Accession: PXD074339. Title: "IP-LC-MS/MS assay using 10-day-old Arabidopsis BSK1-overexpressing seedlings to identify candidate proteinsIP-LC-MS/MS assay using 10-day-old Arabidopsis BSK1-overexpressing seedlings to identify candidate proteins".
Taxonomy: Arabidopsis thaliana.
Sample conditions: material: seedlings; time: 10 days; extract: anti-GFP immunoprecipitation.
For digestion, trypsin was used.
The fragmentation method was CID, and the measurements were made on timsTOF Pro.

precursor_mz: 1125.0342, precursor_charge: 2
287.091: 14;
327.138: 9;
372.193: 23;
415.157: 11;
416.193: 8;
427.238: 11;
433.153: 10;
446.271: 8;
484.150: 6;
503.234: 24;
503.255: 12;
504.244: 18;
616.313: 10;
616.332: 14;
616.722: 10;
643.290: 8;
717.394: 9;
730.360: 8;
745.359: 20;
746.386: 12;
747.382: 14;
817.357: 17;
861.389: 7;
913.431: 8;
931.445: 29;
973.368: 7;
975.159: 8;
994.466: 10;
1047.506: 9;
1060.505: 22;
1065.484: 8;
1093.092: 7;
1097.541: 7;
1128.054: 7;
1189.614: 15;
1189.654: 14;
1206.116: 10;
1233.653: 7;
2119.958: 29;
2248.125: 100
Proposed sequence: (cam)-VSQMIEDAEPFEGEALLDAK [toss-up, 40%]
Peaks accounted for: 372.193 [b3], 446.271 [y4], 503.234 [b4], 616.313 [b5], 745.359 [b6], 913.431 [b8-H2O], 994.466 [y18-H2O++], 1189.614 [y11]